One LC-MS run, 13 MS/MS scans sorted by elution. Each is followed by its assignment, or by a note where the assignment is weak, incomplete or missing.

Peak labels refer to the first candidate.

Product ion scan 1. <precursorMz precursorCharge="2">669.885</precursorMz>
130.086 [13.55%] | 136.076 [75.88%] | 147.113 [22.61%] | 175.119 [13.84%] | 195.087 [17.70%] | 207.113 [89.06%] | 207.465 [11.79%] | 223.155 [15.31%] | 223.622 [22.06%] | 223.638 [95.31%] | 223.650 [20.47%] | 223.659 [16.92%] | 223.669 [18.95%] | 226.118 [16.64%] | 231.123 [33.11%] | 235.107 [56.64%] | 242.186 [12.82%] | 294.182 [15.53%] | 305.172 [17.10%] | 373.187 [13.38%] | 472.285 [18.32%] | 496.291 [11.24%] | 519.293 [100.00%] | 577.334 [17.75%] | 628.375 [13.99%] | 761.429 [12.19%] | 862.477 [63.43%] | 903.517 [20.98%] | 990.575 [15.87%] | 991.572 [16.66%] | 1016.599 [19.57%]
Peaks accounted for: 147.113 = y1 +K, 294.182 = y2 +F, 519.293 = y4 +PQ, 761.429 = y6 +NK, 862.477 = y7 +T, 990.575 = y8 +K, 235.107 = b2 +AY, 577.334 = b5 +LKT, 130.086 = y1-NH3, 207.113 = a2, 226.118 = PQ internal, 242.186 = LK internal, 373.187 = PQF internal, 472.285 = KTNK internal, 136.076 = immonium Y, 991.572 = y8 iso1
Likeliest peptide: AYLKTNKPQFK picked at isotope +1
P(correct): 99%
Next best: nothing close

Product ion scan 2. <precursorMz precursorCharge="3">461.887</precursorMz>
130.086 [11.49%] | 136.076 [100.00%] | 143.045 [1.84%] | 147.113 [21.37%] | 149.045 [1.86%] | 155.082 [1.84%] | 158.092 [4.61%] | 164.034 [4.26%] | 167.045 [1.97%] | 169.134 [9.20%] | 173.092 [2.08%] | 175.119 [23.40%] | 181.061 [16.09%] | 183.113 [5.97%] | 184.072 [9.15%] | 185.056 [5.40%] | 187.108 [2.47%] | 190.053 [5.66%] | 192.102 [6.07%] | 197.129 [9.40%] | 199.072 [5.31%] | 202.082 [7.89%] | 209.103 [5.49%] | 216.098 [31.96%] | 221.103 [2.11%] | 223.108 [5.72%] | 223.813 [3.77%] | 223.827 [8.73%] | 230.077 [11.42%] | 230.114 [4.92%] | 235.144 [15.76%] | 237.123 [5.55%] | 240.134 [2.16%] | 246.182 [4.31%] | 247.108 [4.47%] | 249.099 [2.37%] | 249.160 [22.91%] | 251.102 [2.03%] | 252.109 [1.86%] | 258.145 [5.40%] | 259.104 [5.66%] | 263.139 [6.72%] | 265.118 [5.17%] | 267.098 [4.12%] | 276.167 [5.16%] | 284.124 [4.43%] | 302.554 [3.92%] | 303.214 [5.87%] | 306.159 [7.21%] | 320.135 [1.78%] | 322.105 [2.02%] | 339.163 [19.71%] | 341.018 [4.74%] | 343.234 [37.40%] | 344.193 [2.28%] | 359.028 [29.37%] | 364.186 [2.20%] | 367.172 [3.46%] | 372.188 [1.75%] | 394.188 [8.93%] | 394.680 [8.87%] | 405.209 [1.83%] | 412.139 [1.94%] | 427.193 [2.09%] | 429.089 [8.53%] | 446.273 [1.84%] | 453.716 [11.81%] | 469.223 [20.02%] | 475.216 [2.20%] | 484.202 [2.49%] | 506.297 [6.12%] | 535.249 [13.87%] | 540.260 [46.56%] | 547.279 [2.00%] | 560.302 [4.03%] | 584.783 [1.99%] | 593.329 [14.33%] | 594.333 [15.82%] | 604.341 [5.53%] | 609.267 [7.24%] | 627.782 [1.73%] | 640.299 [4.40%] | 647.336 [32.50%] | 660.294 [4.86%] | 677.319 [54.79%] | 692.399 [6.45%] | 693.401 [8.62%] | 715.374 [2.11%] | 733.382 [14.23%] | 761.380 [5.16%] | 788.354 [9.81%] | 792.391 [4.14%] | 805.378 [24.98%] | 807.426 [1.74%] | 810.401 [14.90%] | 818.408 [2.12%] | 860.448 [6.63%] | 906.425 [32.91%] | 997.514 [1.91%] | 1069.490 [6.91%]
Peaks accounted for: 175.119 = y1 +R, 306.159 = y2 +M, 469.223 = y3 +Y, 540.260 = y4 +A, 677.319 = y5 +H, 339.163 = y5 2+, 805.378 = y6 +Q, 906.425 = y7 +T, 453.716 = y7 2+, 1069.490 = y8 +Y, 535.249 = y8 2+, 584.783 = y9 2+ +V, 216.098 = b2 +SQ, 158.092 = y1-NH3, 660.294 = y5-NH3, 788.354 = y6-NH3, 394.680 = y6-NH3 2+, 640.299 = y10-NH3 2+, 199.072 = b2-NH3, 209.103 = HA internal, 230.114 = TQ internal, 235.144 = VY-CO internal, 237.123 = YT-CO internal, 247.108 = YT-H2O internal, 263.139 = VY internal, 265.118 = YT internal, 364.186 = VYT internal, 367.172 = TQH internal, 136.076 = immonium Y
Likeliest peptide: SQVYTQHAYMR
P(correct): 99%
Next best: nothing close

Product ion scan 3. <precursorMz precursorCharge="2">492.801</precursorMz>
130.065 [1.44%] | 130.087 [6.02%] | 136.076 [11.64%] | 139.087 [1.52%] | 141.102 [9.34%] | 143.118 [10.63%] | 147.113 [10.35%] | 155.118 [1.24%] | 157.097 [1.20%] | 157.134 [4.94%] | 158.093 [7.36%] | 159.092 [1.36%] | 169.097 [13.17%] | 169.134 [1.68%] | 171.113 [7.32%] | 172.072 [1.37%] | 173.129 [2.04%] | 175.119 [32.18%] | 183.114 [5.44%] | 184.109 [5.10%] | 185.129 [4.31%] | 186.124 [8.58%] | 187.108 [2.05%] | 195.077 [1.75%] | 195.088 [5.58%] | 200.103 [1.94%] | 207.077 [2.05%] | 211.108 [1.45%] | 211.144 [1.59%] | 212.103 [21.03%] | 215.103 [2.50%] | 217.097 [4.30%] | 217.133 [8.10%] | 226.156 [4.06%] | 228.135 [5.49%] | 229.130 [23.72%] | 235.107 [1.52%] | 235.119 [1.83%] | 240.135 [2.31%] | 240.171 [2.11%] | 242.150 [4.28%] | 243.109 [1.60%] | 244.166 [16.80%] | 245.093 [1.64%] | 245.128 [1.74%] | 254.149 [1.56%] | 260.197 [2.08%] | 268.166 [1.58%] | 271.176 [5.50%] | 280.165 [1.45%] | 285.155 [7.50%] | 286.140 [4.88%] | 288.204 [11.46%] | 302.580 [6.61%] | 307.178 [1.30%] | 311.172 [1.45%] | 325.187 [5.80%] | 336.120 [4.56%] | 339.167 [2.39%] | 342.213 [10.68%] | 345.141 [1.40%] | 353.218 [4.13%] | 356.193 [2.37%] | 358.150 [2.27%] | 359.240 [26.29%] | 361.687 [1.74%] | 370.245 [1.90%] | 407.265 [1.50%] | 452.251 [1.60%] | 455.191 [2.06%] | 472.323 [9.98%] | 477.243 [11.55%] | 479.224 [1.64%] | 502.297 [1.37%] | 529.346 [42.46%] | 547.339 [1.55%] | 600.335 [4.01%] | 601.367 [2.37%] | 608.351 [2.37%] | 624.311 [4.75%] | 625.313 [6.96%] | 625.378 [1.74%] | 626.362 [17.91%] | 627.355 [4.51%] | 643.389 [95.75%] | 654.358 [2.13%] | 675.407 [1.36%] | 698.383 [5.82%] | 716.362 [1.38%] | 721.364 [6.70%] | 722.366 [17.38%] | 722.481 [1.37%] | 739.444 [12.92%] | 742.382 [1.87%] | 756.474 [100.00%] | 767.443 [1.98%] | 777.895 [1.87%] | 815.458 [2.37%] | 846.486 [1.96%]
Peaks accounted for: 175.119 = y1 +R, 288.204 = y2 +L, 359.240 = y3 +A, 472.323 = y4 +I, 529.346 = y5 +G, 643.389 = y6 +N, 756.474 = y7 +L, 229.130 = b2 +GK[+43.0058], 342.213 = b3 +L, 626.362 = b6 +NGI, 158.093 = y1-NH3, 271.176 = y2-NH3, 739.444 = y7-NH3, 212.103 = b2-NH3, 325.187 = b3-NH3, 608.351 = b6-H2O, 143.118 = GI-CO internal, 157.134 = IA-CO internal, 171.113 = GI internal, 172.072 = NG internal, 185.129 = IA internal, 228.135 = LN internal, 242.150 = GIA internal, 285.155 = LNG internal, 356.193 = NGIA internal
Likeliest peptide: GK[+43.0058]LNGIALR
P(correct): 45%
Next best: [+43.0058]-GKLNGIALR, probability 40%
The site of the modification is ambiguous.

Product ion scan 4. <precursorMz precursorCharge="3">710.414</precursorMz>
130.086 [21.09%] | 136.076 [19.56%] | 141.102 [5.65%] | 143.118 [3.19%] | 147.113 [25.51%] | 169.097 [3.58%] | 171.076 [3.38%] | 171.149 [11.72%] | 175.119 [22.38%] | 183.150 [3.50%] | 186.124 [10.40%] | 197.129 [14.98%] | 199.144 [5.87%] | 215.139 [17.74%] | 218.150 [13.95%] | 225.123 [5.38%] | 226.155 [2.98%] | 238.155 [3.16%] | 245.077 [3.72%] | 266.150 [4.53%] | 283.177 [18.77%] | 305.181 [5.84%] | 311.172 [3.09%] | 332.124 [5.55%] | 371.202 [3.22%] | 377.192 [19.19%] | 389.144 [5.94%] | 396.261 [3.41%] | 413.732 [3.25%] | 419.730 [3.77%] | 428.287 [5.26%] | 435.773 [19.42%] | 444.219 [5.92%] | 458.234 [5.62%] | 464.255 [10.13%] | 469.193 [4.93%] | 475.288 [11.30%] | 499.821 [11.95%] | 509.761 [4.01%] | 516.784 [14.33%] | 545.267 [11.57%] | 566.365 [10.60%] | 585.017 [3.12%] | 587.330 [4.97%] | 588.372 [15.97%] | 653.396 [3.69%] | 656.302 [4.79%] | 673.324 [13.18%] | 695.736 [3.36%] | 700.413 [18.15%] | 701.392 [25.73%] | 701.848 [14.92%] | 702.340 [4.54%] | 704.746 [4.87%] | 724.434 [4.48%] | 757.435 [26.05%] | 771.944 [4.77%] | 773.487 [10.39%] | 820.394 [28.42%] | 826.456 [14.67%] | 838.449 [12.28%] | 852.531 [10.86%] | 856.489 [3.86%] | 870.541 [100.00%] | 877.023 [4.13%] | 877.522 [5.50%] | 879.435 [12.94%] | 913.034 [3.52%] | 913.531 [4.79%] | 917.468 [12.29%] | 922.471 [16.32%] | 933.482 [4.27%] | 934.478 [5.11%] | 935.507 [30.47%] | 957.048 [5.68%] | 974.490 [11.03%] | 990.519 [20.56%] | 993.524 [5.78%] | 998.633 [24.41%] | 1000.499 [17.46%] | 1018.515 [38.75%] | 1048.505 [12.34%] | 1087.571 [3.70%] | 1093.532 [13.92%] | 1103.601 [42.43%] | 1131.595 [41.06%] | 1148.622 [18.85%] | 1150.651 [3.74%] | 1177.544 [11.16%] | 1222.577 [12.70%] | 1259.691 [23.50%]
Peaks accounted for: 147.113 = y1 +K, 218.150 = y2 +A, 305.181 = y3 +S, 475.288 = y5 +GL, 588.372 = y6 +L, 773.487 = y7 +K[+57.0215], 870.541 = y8 +P, 435.773 = y8 2+, 998.633 = y9 +K, 499.821 = y9 2+, 877.023 = y16 2+, 585.017 = y16 3+, 377.192 = b3 +YGR, 587.330 = b5 +PL, 700.413 = b6 +L, 757.435 = b7 +G, 917.468 = b8 +C[+57.0215], 1018.515 = b9 +T, 509.761 = b9 2+, 1131.595 = b10 +I, 1259.691 = b11 +K, 856.489 = b15 2+, 913.034 = b16 2+ +L, 130.086 = y1-NH3, 852.531 = y8-H2O, 1000.499 = b9-H2O, 990.519 = a9, 1103.601 = a10, 197.129 = TI-H2O internal, 215.139 = TI internal, 226.155 = KP internal, 283.177 = PK[+57.0215] internal, 396.261 = PK[+57.0215]L internal, 566.365 = PK[+57.0215]LGL internal, 653.396 = PK[+57.0215]LGLS internal, 136.076 = immonium Y, 877.522 = y16 2+ iso1, 913.531 = b16 2+ iso1
Likeliest peptide: YGRPLLGC[+57.0215]TIKPK[+57.0215]LGLSAK
P(correct): 90%
Next best: nothing close

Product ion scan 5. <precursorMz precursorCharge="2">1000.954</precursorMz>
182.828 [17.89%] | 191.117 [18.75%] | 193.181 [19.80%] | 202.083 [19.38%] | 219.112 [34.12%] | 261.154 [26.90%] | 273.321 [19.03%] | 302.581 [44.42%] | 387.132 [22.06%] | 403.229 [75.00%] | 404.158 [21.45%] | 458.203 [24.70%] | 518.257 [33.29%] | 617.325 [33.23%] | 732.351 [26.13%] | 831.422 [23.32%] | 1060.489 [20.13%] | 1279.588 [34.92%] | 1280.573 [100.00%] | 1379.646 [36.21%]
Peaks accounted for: 261.154 = y2 +NK, 403.229 = y4 +AA, 518.257 = y5 +D, 617.325 = y6 +V, 732.351 = y7 +D, 831.422 = y8 +V, 1060.489 = y10 +NN[+0.9840], 1280.573 = y12 +GY, 1379.646 = y13 +V, 219.112 = b2 +AF, 191.117 = a2, 202.083 = SN internal, 404.158 = SNMA internal
Likeliest peptide: AFSNMAVGYNN[+0.9840]VDVDAANK
P(correct): 75%
Next best: AFSNMAVGYN[+0.9840]NVDVDAANK, probability 25%
The site of the modification is ambiguous.

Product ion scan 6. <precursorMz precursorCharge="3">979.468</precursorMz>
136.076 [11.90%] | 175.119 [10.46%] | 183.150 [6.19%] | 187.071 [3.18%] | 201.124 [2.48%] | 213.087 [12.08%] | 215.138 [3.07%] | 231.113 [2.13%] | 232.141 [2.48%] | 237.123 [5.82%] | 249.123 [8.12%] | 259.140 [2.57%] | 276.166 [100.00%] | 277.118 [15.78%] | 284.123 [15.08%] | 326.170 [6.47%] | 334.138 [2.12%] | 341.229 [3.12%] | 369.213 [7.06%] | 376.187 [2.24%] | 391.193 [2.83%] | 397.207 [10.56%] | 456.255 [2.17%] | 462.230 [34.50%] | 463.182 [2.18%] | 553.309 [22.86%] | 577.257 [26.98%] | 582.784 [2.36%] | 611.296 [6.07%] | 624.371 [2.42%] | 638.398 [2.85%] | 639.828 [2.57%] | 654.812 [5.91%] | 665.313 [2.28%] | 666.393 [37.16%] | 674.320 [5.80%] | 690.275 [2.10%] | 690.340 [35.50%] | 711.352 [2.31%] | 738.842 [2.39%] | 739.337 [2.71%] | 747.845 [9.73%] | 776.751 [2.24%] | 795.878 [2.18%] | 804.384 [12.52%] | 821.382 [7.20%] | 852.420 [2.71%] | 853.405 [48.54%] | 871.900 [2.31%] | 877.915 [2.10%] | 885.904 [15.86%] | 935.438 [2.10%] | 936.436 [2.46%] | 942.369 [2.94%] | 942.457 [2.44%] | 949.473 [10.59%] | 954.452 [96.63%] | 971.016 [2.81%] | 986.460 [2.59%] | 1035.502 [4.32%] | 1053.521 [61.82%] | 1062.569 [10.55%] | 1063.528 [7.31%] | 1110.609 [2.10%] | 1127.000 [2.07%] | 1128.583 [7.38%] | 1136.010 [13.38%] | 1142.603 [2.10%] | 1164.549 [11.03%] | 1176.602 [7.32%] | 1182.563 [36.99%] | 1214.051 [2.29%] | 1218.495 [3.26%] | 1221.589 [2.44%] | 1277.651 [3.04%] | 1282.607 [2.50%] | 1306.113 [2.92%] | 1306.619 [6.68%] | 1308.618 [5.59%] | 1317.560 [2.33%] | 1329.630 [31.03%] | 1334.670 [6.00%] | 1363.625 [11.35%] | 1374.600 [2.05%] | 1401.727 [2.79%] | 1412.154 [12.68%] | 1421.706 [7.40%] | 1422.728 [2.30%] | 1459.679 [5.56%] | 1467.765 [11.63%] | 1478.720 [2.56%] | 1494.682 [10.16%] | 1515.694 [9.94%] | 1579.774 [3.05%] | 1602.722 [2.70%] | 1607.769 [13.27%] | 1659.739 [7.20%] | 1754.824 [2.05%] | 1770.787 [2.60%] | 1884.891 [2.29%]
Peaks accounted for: 175.119 = y1 +R, 276.166 = y2 +T, 391.193 = y3 +D, 462.230 = y4 +A, 577.257 = y5 +D, 690.340 = y6 +L, 853.405 = y7 +Y, 954.452 = y8 +T, 1053.521 = y9 +V, 1182.563 = y10 +E, 1329.630 = y11 +F, 665.313 = y11 2+, 1515.694 = y13 +GE, 1602.722 = y14 +S, 1659.739 = y15 +G, 1136.010 = y21 2+, 1214.051 = y22 2+ +R, 1306.113 = y24 2+ +AL, 1363.625 = y25 2+ +D, 1412.154 = y26 2+ +P, 326.170 = b3 +IPD, 397.207 = b4 +A, 666.393 = b6 +LR, 1062.569 = b10, 1176.602 = b11 +N, 1277.651 = b12 +T, 1334.670 = b13 +G, 1421.706 = b14 +S, 711.352 = b14 2+, 1478.720 = b15 +G, 1607.769 = b16 +E, 804.384 = b16 2+, 1754.824 = b17 +F, 877.915 = b17 2+, 259.140 = y2-NH3, 936.436 = y8-H2O, 1035.502 = y9-H2O, 1164.549 = y10-H2O, 582.784 = y10-H2O 2+, 821.382 = y15-H2O 2+, 871.900 = y16-H2O 2+, 1127.000 = y21-H2O 2+, 795.878 = b16-NH3 2+, 183.150 = a2, 369.213 = a4, 638.398 = a6, 1579.774 = a16, 187.071 = DA internal, 201.124 = VT internal, 213.087 = PD internal, 249.123 = EF-CO internal, 277.118 = EF internal, 284.123 = PDA internal, 334.138 = GEF internal, 341.229 = ALR internal, 376.187 = FEV internal, 456.255 = DALR internal, 463.182 = GEFE internal, 553.309 = PDALR internal, 136.076 = immonium Y, 1306.619 = y24 2+ iso1
Likeliest peptide: IPDALRPPSN[+0.9840]NTGSGEFEVTYLDADTR
P(correct): 85%
Next best: IPDALRPPSNN[+0.9840]TGSGEFEVTYLDADTR, probability 10%
The site of the modification is ambiguous.

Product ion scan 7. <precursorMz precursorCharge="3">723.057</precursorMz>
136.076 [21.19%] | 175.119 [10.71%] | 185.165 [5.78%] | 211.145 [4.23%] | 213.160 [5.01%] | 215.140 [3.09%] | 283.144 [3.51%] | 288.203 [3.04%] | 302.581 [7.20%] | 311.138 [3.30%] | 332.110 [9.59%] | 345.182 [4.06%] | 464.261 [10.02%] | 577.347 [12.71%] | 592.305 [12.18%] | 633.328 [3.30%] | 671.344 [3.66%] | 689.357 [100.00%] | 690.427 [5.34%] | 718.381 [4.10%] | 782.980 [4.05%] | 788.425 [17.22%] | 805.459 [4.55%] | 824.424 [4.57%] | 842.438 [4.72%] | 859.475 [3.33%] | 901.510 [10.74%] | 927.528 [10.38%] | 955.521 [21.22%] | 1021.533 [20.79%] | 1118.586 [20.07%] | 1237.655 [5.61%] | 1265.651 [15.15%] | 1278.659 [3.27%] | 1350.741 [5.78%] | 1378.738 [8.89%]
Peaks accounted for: 175.119 = y1 +R, 592.305 = y6, 689.357 = y7 +P, 345.182 = y7 2+, 788.425 = y8 +V, 901.510 = y9 +L, 842.438 = b8, 955.521 = b9 +I, 1118.586 = b10 +Y, 1265.651 = b11 +F, 633.328 = b11 2+, 1378.738 = b12 +L, 671.344 = y7-H2O, 824.424 = b8-H2O, 927.528 = a9, 1237.655 = a11, 1350.741 = a12, 185.165 = LV-CO internal, 213.160 = LV internal, 283.144 = YF-CO internal, 311.138 = YF internal, 136.076 = immonium Y
Likeliest peptide: VDRPVSTSIYFLVPSGSVSR picked at isotope +1
P(correct): 90%
Next best: nothing close

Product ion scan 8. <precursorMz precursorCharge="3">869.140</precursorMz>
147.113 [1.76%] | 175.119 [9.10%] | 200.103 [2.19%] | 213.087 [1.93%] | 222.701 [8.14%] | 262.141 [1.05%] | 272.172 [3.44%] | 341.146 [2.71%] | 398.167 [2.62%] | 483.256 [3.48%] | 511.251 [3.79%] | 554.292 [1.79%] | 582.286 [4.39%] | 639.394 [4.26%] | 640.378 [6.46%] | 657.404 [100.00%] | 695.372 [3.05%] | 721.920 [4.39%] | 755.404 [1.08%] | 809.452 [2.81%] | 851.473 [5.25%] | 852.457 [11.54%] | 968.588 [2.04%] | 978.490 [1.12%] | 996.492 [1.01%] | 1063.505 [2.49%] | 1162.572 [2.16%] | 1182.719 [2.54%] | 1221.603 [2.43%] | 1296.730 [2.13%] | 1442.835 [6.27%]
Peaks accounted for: 147.113 = y1 +K, 262.141 = y2 +D, 968.588 = y9, 1182.719 = y11 +TI, 1442.835 = y13 +PY, 721.920 = y13 2+, 1063.505 = b10, 1162.572 = b11 +V
Likeliest peptide: KAEQYLADSGVPYTIIRPGGLLDK picked at isotope +1
P(correct): 90%
Next best: nothing close

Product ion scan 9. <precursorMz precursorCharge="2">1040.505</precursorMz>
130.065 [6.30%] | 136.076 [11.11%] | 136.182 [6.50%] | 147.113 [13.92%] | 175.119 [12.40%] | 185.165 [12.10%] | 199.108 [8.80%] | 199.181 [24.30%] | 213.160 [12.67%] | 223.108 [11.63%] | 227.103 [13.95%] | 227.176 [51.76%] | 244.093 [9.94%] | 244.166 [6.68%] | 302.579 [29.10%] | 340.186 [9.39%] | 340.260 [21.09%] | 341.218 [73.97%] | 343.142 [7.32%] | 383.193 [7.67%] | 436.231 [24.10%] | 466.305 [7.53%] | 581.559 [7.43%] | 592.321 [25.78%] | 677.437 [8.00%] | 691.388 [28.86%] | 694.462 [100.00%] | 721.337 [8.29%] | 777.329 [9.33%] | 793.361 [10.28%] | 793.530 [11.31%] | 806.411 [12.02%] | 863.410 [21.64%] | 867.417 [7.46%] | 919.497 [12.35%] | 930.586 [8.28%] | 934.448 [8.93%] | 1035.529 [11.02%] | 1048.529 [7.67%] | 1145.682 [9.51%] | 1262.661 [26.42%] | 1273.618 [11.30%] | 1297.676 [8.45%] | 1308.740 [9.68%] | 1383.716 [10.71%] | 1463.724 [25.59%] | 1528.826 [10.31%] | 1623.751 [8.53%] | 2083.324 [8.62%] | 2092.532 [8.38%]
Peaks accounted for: 175.119 = y1 +R, 436.231 = y3 +FN, 592.321 = y5 +GV, 691.388 = y6 +V, 806.411 = y7 +D, 919.497 = y8 +L, 1463.724 = y14, 1623.751 = y15 +C[+57.0215], 213.160 = b2 +IV, 185.165 = a2
Likeliest peptide: IVDQC[+57.0215]SN[+0.9840]GGLDLDVGVFNR picked at isotope +1
P(correct): 55%
Next best: IVDQC[+57.0215]SNGGLDLDVGVFNR picked at isotope +2, probability 35%
Deamidation and a 13C precursor both add about 1 Da.

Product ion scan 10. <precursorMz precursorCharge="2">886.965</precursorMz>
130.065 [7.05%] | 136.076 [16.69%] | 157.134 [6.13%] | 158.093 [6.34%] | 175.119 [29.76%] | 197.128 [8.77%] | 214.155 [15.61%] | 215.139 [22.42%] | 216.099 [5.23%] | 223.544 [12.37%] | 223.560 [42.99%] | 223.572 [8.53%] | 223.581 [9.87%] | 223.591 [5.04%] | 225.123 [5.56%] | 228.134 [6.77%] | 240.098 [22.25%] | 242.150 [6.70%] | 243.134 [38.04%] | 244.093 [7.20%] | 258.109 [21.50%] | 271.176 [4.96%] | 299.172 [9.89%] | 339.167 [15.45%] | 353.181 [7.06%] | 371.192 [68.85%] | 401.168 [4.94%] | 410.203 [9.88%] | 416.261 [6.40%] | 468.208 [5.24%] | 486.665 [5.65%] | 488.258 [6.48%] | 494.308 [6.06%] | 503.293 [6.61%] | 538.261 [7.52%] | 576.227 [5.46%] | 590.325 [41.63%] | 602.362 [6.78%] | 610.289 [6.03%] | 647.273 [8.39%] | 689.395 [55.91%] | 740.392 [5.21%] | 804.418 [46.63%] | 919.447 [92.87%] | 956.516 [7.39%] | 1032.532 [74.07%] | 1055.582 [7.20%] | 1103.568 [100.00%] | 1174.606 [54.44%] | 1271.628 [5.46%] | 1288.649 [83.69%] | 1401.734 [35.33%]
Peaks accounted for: 175.119 = y1 +R, 416.261 = y3 +QL, 503.293 = y4 +S, 590.325 = y5 +S, 689.395 = y6 +V, 804.418 = y7 +D, 919.447 = y8 +D, 1032.532 = y9 +I, 1103.568 = y10 +A, 1174.606 = y11 +A, 1288.649 = y12 +N, 1401.734 = y13 +L, 243.134 = b2 +IE, 371.192 = b3 +Q, 740.392 = b7, 158.093 = y1-NH3, 271.176 = y2-NH3, 1271.628 = y12-NH3, 225.123 = b2-H2O, 353.181 = b3-H2O, 215.139 = a2, 214.155 = QL-CO internal, 216.099 = SQ internal, 228.134 = LN internal, 240.098 = EQ-H2O internal, 242.150 = QL internal, 258.109 = EQ internal, 299.172 = LNA internal
Likeliest peptide: IEQLNAAIDDVSSQLR picked at isotope +1
P(correct): 99%
Next best: nothing close

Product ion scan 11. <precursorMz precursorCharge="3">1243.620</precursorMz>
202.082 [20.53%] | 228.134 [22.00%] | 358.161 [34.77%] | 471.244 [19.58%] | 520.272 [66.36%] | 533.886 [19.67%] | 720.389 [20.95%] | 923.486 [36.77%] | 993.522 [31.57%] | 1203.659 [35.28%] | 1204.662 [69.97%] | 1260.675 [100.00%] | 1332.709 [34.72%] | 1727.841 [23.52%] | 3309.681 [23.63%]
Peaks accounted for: 520.272 = y5, 720.389 = y7 +SI, 993.522 = y10 +ATT, 1203.659 = y12 +PL, 1260.675 = y13 +G, 358.161 = b3 +VEE, 471.244 = b4 +I, 202.082 = NS internal, 228.134 = VQ internal, 1204.662 = y12 iso1
Likeliest peptide: VEEISQTIDSQN[+0.9840]FTVQNSVQFAGPLATTSISTNAK picked at isotope +2
P(correct): 20%
Next best: VEEISQTIDSQNFTVQN[+0.9840]SVQFAGPLATTSISTNAK picked at isotope +2, probability 20%; VEEISQTIDSQNFTVQNSVQ[+0.9840]FAGPLATTSISTNAK picked at isotope +2, probability 5%

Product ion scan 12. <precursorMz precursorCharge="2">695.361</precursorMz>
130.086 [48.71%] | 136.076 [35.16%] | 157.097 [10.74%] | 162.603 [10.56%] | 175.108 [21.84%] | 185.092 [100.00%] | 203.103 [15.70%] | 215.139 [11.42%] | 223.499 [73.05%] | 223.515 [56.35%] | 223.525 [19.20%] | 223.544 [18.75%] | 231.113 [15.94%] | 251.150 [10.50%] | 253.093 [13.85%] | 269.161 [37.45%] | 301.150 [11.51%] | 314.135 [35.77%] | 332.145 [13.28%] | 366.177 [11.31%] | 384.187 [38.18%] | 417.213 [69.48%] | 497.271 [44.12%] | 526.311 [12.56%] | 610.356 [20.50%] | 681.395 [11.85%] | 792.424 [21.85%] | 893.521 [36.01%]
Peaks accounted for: 269.161 = y2 +HL, 384.187 = y3 +D, 497.271 = y4 +I, 610.356 = y5 +I, 681.395 = y6 +A, 203.103 = b2 +TT, 332.145 = b3 +E, 251.150 = y2-H2O, 366.177 = y3-H2O, 792.424 = y7-NH3, 185.092 = b2-H2O, 314.135 = b3-H2O, 175.108 = a2, 253.093 = DH internal, 301.150 = TQA internal
Likeliest peptide: TTEFTQAIIDHL picked at isotope +1
P(correct): 99%
Next best: nothing close

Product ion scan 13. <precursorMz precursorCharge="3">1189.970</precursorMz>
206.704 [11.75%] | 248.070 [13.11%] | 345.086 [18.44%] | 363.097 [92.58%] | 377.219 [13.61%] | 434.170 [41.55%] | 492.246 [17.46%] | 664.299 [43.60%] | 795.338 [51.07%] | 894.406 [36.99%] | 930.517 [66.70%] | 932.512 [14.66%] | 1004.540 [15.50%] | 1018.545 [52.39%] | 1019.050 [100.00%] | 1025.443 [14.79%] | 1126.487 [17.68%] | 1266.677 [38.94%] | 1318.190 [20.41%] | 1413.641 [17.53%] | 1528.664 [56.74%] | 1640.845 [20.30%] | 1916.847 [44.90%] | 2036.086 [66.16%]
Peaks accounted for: 1266.677 = y10, 2036.086 = y18, 1018.545 = y18 2+, 377.219 = b3 +FKT, 932.512 = b8, 1019.050 = y18 2+ iso1
Likeliest peptide: FKTLEEAIALNNSVPQGLSSSIFTQRPETIFK picked at isotope +2
P(correct): 50%
Next best: nothing close

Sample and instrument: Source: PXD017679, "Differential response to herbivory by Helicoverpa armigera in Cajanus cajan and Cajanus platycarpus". The sample is from Cajanus cajan. Leaf protein extraction, FASP digestion with trypsin, C18 stage-tip cleanup, LC-MS/MS on Q Exactive HF. Conditions of this sample: material: leaf. Digestion was done with trypsin. Instrument: Q Exactive HF.